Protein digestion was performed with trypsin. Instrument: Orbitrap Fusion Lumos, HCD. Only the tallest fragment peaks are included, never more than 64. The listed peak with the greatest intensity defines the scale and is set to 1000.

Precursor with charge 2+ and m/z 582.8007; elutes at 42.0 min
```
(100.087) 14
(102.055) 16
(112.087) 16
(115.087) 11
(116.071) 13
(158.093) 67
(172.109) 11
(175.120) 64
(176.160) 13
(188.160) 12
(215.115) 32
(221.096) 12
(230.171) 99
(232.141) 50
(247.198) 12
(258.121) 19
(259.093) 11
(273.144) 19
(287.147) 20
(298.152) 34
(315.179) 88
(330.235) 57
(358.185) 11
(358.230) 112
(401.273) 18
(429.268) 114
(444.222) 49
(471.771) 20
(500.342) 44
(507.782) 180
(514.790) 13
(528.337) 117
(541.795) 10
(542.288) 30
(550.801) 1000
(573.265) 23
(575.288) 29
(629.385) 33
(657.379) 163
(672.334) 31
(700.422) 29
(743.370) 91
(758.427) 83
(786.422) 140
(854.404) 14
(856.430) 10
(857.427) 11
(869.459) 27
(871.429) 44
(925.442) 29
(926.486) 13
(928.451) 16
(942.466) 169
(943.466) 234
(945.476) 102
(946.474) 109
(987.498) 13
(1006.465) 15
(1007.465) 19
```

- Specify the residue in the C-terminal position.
  R (arginine).

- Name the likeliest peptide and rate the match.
  [TMT6plex]-QAVEEM[Oxidation]GR
Conf.: high, 99%

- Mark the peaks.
  - immonium E, 102.055
- immonium R-NH3, 112.087
- y1-NH3, 158.093
- y1, 175.120
- y2-NH3, 215.115
- tag ion, 230.171
- y2, 232.141
- y3-CH4SO, 315.179
- a1, 330.235
- b1, 358.230
- a2, 401.273
- b2, 429.268
- y4-CH4SO, 444.222
- a3, 500.342
- b3, 528.337
- precursor-CH4SO^2+, 550.801
- y5-CH4SO, 573.265
- a4, 629.385
- b4, 657.379
- y6-CH4SO, 672.334
- y7-CH4SO, 743.370
- a5, 758.427
- b5, 786.422
- b6-CH4SO, 869.459
- b7-CH4SO, 926.486

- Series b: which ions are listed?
  b1, b2, b3, b4 and b5.

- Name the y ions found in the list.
  y1 and y2.